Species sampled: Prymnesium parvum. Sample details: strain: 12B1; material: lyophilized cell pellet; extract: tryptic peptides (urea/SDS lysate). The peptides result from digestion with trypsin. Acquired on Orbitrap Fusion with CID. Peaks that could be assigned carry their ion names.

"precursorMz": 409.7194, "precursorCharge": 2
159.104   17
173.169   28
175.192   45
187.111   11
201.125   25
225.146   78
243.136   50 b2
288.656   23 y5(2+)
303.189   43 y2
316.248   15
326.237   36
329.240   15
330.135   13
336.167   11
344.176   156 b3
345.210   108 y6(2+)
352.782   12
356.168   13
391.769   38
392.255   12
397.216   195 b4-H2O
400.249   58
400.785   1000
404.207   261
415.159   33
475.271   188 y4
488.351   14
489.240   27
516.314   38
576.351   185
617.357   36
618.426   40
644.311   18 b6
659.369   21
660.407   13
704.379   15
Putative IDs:
* (ac)-SLTATQR	99%
Error: -6.3 ppm; Matched intensity: 27%; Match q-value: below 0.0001; Species: Prymnesium parvum; Precursor neutral mass: 817.424 Da; Residues whose order the peaks leave open: A4-T5